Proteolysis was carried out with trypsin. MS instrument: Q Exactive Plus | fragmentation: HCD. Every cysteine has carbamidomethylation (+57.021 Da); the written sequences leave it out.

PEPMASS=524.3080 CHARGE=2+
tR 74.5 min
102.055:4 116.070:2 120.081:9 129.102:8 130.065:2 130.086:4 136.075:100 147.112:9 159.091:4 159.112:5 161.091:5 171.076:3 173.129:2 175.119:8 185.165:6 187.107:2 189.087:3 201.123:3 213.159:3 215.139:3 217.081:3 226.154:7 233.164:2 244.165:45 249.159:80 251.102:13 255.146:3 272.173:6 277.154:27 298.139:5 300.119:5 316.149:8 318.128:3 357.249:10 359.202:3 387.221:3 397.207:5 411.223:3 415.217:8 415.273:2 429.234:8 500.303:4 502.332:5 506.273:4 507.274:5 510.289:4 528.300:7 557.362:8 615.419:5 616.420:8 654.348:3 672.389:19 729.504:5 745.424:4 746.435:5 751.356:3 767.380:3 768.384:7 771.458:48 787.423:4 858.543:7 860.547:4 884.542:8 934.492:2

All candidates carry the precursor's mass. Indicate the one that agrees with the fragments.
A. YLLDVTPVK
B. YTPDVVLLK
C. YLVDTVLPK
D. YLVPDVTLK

Candidate C. Matched b and y ion counts: 4 for A, 2 for B, 8 for C and 5 for D.

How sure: 99%
Annotated peaks:
136.075	imm(Y)
249.159	a2
771.458	y7
244.165	y2
277.154	b2
672.389	y6
357.249	y3
147.112	y1
429.234	LVDT internal
129.102	y1-H2O
316.149	VDT internal
884.542	y8
557.362	y5
415.217	VDTV internal
226.154	y2-H2O
185.165	LV-CO internal
298.139	VDT-H2O internal
130.086	y1-NH3
189.087	DT-CO internal
201.123	TV internal
217.081	DT internal
213.159	LV internal
173.129	TV-CO internal